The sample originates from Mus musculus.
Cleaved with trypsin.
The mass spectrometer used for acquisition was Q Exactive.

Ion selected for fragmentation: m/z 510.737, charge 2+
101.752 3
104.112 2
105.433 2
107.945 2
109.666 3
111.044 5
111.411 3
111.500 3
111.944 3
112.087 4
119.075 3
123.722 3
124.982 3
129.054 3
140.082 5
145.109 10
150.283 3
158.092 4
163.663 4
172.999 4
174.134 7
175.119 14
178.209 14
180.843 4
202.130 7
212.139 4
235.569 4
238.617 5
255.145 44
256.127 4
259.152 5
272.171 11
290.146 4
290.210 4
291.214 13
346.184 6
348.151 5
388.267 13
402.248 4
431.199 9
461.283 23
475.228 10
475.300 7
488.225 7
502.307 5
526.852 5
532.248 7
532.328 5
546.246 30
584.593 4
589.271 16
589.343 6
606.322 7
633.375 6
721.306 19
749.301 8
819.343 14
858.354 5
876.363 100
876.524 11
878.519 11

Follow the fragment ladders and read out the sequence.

Precursor m/z 510.737 at 2+ works out to 1019.459 Da neutral mass.

y ions in order from the C-terminus, measured from water plus a proton (19.018):
y1 175.119: +156.101 = R
y2 272.171: +97.052 = P
y 546.246: +274.075 = maybe C(+57.02) + N; order not shown
y 819.343: +273.097 = maybe C(+57.02) + L/I, or S + W; order not shown
From the final y ion to the full peptide (MH+): 201.12 = G with the terminal +144.10

Take a proton (1.007) as the start and read the b series from the N-terminus:
b1 202.130: +201.123 = G with the terminal +144.10
b2 259.152: +57.022 = G
b3 346.184: +87.032 = S
b4 475.228: +129.044 = E
b5 532.248: +57.020 = G
b6 589.271: +57.023 = G
b7 749.301: +160.030 = C(+57.02)
MH+ - H2O - last b ion: 253.16 = maybe P + R; order not shown

The peptide assignment is [iTRAQ4plex]-GGSEGGC[Carbamidomethyl]PR, for which the calculated mass is 1019.458 Da.

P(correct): 99%
Annotation: 175.12 -> y1, 272.17 -> y2, 546.25 -> y5, 819.34 -> y8, 202.13 -> b1, 259.15 -> b2, 346.18 -> b3, 475.23 -> b4, 532.25 -> b5, 589.27 -> b6, 749.30 -> b7, 158.09 -> y1-NH3, 255.15 -> y2-NH3, 174.13 -> a1, 721.31 -> a7, 112.09 -> imm(R-NH3), 145.11 -> tag ion